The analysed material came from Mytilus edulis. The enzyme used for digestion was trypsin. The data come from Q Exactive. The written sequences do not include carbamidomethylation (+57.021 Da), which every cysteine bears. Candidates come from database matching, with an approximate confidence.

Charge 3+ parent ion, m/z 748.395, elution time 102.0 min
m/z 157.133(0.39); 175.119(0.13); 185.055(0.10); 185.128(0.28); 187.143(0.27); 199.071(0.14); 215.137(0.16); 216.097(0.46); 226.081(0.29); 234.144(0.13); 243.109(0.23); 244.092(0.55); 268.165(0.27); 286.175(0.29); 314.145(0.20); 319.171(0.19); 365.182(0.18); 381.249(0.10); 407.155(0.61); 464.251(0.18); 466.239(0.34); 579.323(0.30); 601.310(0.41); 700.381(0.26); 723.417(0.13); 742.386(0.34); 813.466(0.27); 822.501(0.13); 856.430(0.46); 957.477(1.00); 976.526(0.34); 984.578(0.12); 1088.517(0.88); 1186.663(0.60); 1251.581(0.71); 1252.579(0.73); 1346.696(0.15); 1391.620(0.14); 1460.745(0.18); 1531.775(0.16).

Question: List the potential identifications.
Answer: AITLANQANCPLYIVHVMSK
Probability correct: 99%

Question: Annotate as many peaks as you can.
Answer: 1186.663 = y10; 601.310 = y5; 157.133 = a2; 742.386 = precursor-H2O 3+; 976.526 = y8; 286.175 = b3; 185.128 = b2; 268.165 = b3-H2O; 813.466 = y7; 700.381 = y6; 314.145 = int(ANQ); 365.182 = y3; 1460.745 = y12; 464.251 = y4; 1531.775 = y13; 1346.696 = y11; 723.417 = int(PLYIVH); 234.144 = y2; 381.249 = b4-H2O